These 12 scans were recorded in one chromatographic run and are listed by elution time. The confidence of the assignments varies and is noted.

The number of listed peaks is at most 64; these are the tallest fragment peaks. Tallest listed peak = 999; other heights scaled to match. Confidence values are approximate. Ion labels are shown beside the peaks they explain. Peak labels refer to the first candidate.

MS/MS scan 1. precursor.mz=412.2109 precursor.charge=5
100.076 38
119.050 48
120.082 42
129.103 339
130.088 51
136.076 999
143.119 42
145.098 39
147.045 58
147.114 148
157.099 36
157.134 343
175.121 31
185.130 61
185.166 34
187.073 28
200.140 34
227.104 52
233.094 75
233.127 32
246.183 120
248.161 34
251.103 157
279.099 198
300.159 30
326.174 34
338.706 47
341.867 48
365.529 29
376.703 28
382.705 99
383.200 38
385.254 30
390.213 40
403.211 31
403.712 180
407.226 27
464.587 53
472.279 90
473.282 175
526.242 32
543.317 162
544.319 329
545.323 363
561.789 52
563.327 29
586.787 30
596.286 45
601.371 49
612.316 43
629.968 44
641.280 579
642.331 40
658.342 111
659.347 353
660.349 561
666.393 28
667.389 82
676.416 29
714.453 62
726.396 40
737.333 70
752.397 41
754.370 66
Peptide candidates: none found

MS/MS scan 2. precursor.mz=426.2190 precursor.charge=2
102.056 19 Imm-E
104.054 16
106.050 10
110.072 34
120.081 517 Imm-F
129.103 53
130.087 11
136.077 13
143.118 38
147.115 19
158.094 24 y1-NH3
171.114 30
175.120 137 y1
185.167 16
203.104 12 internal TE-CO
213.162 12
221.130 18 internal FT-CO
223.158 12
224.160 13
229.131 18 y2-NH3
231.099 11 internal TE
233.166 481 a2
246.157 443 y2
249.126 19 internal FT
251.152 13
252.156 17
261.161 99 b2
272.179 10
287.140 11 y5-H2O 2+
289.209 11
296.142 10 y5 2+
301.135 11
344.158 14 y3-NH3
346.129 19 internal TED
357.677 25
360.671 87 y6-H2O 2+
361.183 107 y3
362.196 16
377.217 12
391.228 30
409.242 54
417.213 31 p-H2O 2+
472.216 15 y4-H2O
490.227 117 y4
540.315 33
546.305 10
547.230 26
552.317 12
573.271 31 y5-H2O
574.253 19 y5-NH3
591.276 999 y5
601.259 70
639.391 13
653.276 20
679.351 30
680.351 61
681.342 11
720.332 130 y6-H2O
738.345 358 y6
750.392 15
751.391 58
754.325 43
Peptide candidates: {"LFTEDAR": "high"}
Theoretical neutral mass: 850.4185 Da | Error: +5.8 ppm | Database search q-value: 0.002 | Protein: SnoaL-like domain-containing protein (C3Y92_01525, A0A4P6HJK9) | Residues: 79-85

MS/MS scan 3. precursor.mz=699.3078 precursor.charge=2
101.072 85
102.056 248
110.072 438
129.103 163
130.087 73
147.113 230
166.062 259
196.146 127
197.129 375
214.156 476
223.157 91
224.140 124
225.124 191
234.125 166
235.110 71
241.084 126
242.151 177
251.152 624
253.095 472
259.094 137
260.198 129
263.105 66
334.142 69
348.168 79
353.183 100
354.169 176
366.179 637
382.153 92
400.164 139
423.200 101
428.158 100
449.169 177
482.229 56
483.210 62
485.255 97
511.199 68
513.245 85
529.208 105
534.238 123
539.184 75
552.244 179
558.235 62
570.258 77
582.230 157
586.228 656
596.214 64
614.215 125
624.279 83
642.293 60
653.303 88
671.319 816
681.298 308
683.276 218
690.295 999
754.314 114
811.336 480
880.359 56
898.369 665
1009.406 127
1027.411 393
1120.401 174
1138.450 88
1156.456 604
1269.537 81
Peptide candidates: no confident match

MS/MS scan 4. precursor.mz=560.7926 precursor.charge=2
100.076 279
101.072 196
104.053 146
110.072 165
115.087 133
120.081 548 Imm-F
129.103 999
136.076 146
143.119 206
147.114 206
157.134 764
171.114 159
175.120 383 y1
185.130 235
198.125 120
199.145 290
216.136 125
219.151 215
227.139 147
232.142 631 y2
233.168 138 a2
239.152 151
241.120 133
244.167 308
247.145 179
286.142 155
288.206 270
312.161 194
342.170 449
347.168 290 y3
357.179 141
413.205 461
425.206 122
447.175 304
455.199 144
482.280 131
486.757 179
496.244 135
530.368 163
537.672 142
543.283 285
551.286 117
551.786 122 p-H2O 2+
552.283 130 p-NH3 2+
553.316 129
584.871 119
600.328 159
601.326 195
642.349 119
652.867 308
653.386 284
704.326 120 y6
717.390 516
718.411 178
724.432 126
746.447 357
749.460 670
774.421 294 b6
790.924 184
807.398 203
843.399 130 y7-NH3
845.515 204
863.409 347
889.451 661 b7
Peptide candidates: {"LFRIEDDGR": "low"}

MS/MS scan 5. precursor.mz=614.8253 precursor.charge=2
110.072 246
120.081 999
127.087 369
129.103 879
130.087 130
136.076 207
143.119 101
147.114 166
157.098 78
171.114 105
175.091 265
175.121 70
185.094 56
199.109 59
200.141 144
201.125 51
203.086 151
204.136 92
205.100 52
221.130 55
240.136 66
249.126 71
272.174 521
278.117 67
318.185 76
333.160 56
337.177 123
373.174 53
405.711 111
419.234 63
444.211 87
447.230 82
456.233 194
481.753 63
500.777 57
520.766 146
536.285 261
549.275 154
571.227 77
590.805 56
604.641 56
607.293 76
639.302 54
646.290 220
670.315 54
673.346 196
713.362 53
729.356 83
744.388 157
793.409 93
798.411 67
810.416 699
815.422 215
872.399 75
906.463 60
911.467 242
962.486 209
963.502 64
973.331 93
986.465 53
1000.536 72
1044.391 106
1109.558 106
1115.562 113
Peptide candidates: no reliable match
Some peaks fit a peptide that may have been co-isolated: AMAKEDPEKYNAFFAAHGQGFK (4+), giving y1 147.114; b2 203.086; y5 536.285; b6 646.290; y6 673.346; y9 962.486; y10 1109.558

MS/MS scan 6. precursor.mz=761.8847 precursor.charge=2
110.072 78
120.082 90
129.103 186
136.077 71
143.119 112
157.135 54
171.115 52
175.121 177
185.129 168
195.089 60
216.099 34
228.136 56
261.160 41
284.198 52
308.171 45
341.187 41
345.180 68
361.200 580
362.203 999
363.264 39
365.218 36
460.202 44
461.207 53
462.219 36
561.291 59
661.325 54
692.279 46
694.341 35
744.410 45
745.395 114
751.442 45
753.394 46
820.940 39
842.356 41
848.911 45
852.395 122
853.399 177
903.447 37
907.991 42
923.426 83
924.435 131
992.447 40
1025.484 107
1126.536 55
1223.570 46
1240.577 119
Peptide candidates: no reliable match

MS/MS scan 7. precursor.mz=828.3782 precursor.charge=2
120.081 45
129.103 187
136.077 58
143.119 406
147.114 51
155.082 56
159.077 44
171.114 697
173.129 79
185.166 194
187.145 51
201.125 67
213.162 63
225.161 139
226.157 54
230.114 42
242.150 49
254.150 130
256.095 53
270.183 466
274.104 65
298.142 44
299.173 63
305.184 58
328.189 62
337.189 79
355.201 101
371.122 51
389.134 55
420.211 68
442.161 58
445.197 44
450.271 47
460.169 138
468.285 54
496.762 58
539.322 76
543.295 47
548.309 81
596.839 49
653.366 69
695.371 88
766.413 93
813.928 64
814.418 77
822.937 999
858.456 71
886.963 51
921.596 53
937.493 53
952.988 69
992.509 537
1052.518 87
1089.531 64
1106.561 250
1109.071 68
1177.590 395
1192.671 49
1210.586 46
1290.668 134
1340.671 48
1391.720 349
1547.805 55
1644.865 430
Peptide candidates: unidentified

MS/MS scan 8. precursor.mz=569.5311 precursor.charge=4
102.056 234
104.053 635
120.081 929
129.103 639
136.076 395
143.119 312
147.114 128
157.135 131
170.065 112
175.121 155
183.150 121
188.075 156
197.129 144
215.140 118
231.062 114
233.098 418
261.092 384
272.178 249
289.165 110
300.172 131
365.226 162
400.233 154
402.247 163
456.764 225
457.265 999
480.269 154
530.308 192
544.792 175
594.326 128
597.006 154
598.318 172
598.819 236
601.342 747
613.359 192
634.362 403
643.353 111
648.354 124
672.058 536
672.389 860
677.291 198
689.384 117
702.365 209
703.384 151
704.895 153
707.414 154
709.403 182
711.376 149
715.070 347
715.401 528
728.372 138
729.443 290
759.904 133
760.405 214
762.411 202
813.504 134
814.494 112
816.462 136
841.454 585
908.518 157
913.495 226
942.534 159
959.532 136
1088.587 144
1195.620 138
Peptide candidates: unidentified

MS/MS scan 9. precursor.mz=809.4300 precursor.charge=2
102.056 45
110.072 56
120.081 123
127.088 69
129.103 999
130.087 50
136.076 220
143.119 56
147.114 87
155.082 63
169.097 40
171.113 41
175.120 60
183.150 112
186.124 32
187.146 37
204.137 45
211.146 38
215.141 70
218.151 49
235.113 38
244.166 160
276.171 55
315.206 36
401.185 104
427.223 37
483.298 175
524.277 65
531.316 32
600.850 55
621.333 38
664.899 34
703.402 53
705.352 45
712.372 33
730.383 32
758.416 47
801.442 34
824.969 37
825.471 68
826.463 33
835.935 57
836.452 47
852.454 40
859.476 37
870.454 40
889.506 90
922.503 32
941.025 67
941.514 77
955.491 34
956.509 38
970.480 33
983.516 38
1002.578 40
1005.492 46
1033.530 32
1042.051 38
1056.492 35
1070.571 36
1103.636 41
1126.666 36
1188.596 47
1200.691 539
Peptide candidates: no reliable match

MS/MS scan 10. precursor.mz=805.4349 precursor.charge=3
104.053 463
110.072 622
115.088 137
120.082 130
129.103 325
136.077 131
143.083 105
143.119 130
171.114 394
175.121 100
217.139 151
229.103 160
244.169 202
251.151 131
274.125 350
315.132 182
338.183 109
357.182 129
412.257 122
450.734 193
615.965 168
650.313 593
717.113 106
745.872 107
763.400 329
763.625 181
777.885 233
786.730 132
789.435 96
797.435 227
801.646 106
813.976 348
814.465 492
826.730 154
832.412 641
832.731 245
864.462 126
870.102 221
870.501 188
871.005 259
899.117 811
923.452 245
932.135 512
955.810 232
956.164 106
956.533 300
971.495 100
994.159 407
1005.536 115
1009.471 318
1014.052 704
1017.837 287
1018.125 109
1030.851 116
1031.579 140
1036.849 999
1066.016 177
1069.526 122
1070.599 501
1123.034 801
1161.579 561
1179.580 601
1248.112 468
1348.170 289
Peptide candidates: no confident match

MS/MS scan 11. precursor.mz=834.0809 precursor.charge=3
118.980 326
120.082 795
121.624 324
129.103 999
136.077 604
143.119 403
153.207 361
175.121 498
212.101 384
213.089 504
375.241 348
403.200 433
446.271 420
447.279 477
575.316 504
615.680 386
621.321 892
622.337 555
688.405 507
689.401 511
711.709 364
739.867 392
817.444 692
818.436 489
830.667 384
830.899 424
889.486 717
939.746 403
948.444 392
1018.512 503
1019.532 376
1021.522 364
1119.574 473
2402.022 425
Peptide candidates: no reliable match

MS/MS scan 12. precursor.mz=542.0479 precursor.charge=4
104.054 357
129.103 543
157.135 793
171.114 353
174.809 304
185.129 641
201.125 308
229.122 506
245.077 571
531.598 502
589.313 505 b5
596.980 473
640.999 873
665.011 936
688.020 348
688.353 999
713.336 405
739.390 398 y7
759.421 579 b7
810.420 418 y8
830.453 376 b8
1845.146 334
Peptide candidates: {"RFVDALGALNQAVAAAAHDVR": "fairly high"}
Theoretical neutral mass: 2164.1501 Da | Error: +5.7 ppm | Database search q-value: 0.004 | Protein: Adenosylcobinamide kinase (C3Y92_02910, A0A4P6HHK0) | Residues: 137-157

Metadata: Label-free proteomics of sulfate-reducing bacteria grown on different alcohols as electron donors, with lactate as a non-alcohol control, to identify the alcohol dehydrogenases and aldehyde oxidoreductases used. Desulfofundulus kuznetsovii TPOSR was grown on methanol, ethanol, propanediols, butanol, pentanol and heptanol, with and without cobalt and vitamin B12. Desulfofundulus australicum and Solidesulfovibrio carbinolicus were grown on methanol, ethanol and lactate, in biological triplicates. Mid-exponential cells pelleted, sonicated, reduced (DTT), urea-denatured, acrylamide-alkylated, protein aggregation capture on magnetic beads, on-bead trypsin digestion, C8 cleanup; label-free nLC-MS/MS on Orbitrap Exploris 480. Cleavage enzyme: trypsin. Setup: Orbitrap Exploris 480, HCD.